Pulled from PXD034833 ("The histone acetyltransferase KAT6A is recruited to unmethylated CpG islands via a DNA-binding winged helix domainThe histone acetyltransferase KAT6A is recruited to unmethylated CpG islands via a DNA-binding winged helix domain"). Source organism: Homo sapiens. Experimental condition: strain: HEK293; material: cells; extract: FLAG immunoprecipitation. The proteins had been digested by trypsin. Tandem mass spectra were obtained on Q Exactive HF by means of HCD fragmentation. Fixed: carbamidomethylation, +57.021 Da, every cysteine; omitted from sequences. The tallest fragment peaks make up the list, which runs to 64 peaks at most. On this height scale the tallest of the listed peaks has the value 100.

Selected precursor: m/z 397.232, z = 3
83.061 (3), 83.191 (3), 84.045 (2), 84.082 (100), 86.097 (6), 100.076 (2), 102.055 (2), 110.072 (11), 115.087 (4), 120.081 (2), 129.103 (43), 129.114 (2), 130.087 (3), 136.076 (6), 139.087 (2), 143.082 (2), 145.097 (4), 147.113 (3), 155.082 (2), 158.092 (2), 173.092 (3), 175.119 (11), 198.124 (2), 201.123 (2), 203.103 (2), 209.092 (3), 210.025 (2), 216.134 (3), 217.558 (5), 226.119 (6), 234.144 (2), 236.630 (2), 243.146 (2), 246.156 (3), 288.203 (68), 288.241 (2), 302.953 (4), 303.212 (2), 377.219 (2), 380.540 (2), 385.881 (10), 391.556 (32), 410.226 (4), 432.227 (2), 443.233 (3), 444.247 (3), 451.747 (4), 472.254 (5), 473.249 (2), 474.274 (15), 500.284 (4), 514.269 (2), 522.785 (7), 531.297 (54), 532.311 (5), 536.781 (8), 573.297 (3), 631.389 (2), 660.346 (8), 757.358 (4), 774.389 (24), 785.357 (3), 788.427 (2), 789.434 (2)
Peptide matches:
  KNKYRPDLR (confidence 0.99)
PTMs: none; Formula: C52H88N18O14; Matched intensity: 60%; Backbone bonds with an ion: 6 of 8; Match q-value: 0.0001; Protein: Large ribosomal subunit protein eL28 (RPL28, P46779); Residues: 99-107; Taxon: Homo sapiens; Residues the ladder does not order: Y4-R5, P6-D7
Annotation: 84.082 [imm K-NH3]; 86.097 [imm L/I]; 129.114 [imm R]; 136.076 [imm Y]; 158.092 [y1-NH3]; 175.119 [y1]; 226.119 [b2-NH3]; 243.146 [b2]; 288.203 [y2]; 391.556 [parent-NH3 3+]; 410.226 [y6 2+]; 443.233 [b7-NH3 2+]; 451.747 [b7 2+]; 474.274 [y7 2+]; 500.284 [y4]; 522.785 [y8-NH3 2+]; 531.297 [y8 2+]